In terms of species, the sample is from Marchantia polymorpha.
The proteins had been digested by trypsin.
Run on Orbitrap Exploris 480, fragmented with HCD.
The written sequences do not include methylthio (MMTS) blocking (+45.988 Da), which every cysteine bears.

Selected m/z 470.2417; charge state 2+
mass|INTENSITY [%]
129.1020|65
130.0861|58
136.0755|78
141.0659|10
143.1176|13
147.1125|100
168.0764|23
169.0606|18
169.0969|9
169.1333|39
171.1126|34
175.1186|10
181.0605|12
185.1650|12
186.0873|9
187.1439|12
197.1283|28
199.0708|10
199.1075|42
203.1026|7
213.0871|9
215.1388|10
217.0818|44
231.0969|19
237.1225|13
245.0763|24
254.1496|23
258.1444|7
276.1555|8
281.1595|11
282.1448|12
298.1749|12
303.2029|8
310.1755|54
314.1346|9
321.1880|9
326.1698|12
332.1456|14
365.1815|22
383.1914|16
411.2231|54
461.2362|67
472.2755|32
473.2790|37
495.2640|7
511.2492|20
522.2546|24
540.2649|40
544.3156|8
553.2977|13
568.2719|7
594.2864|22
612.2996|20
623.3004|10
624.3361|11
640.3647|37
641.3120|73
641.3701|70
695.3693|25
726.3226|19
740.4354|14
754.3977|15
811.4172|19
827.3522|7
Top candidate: QGLTETYK
Posterior probability: 0.99
Theoretical neutral mass: 938.4709 Da | Mass error: -2.2 ppm | Precursor neutral mass: 938.469 Da | Residues the ladder does not order: none
Peak assignments:
y1	147.1125
imm Y	136.0755
y5	641.3120
p-H2O(2+)	461.2362
y1-H2O	129.1020
y1-NH3	130.0861
y2	310.1755
y3	411.2231
y4	540.2649
int(GL)	171.1126
int(LT-H2O)	197.1283
y4-H2O	522.2546
b2-H2O	168.0764
b5-H2O	511.2492
b6-H2O	612.2996
y7	811.4172
int(TE)	231.0969
b2-NH3	169.0606
b4-NH3	383.1914
y6	754.3977
int(TET)	332.1456
int(GL-CO)	143.1176
int(LT-CO)	187.1439
b3-NH3	282.1448
b3-H2O	281.1595
y5-H2O	623.3004
int(LT)	215.1388
int(TET-H2O)	314.1346
b2	186.0873
int(TE-H2O)	213.0871
int(TE-CO)	203.1026